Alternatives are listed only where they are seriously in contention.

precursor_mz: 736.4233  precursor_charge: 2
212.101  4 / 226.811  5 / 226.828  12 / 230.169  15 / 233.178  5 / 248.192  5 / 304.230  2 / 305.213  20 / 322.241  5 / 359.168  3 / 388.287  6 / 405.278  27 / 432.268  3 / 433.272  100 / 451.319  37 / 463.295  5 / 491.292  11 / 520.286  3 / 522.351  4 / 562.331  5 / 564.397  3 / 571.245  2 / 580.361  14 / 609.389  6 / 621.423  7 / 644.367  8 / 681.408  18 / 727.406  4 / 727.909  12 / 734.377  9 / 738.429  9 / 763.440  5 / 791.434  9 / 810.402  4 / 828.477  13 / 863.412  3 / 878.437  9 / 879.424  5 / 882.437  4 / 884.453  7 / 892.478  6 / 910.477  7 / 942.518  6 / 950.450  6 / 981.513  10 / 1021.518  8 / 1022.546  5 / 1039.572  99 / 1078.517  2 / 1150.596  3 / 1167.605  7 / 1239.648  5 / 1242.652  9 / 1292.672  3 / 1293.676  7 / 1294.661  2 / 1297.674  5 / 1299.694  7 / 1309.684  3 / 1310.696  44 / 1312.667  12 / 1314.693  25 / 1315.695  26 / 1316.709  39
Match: [+304.2071]-QPNFTEK[+304.2071]
Chance of being right: 0.99
Modified residues: a TMTpro tag on the N-terminus and a TMTpro tag on K7 | Molecular formula: C54[13C]14H108N12[15N]4O19 | Mass error: -0.5 ppm | Explained intensity: 51% | Neutral mass: 1470.832 Da
Peak assignments: 212.101 (int. PN) | 305.213 (whole tag) | 359.168 (int. PNF) | 405.278 (a1) | 433.272 (b1) | 451.319 (y1) | 520.286 (y6²⁺) | 580.361 (y2) | 644.367 (b3) | 681.408 (y3) | 727.909 (precursor-NH3²⁺) | 763.440 (a4) | 791.434 (b4) | 828.477 (y4) | 892.478 (b5) | 942.518 (y5) | 1021.518 (b6) | 1022.546 (y6-NH3) | 1039.572 (y6)
Likely also present: [+304.2071]-WAGDESAK[+304.2071] (2+, m/z 736.40): 562.331 (b2) | 609.389 (y3) | 734.377 (b4) | 738.429 (y4) | 910.477 (y6) | 950.450 (b6) | 981.513 (y7)

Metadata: Protein cleavage by trypsin. The mass spectrometer was Orbitrap Fusion Lumos.